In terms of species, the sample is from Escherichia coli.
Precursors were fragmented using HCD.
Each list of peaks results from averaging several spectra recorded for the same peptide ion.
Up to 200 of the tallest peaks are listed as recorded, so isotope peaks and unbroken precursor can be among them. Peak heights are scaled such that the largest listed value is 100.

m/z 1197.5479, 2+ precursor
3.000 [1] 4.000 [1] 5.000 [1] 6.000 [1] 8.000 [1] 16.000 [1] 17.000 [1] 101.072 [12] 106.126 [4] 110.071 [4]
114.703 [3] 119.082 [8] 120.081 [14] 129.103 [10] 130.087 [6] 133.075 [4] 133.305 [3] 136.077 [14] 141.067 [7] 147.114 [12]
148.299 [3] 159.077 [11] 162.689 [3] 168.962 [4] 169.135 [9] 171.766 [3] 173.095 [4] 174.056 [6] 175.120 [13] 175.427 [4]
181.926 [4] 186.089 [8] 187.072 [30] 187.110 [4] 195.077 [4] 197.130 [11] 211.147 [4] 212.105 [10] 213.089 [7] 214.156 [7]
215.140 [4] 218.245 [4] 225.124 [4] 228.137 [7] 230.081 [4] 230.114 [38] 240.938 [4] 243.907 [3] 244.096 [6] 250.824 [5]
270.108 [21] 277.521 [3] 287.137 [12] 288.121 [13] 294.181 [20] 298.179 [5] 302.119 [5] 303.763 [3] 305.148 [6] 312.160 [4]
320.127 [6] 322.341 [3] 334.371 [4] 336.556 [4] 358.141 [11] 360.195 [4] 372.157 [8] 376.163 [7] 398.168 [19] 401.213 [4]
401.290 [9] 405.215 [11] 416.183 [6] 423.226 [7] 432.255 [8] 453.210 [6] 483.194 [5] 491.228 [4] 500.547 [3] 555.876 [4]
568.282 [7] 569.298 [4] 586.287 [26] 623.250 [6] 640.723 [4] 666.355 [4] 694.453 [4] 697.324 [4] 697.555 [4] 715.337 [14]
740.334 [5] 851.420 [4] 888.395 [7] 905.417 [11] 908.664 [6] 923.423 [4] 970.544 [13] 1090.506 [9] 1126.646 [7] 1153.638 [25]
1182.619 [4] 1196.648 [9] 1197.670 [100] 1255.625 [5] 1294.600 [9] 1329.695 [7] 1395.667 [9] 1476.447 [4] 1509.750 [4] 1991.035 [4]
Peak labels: 147.114 [y1 +K]; 294.181 [y2 +F]; 423.226 [y3 +E]; 586.287 [y4 +Y]; 715.337 [y5 +E]; 905.417 [y6 +W(kyn)]; 1090.506 [y8 +GQ]; 1294.600 [y10 +GF]; 1395.667 [y11 +T]; 187.072 [b2 +GE]; 288.121 [b3 +T]; 416.183 [b4 +Q]; 129.103 [y1-H2O]; 130.087 [y1-NH3]; 405.215 [y3-H2O]; 568.282 [y4-H2O]; 697.324 [y5-H2O]; 888.395 [y6-NH3]; 270.108 [b3-H2O]; 398.168 [b4-H2O]; 740.334 [b7-H2O]; 159.077 [a2]; 358.141 [NDQ internal]; 376.163 [GQW(kyn) internal]; 483.194 [W(kyn)EY internal]; 101.072 [imm(Q)]; 120.081 [imm(F)]; 136.077 [imm(Y)]
Best candidate: GETQINDQLTGFGQW(kyn)EYEFK
Confidence: secure
PTMs: oxidation to kynurenine on W15; Chemical formula: C107H152N26O37; Monoisotopic mass: 2393.0812 Da; From protein: Putative outer membrane porin protein NmpC (nmpC, P21420); Residues: 65-84; Organism: Escherichia coli; Order not shown by the fragments: G1-E2, I5-L9, G11-F12, G13-Q14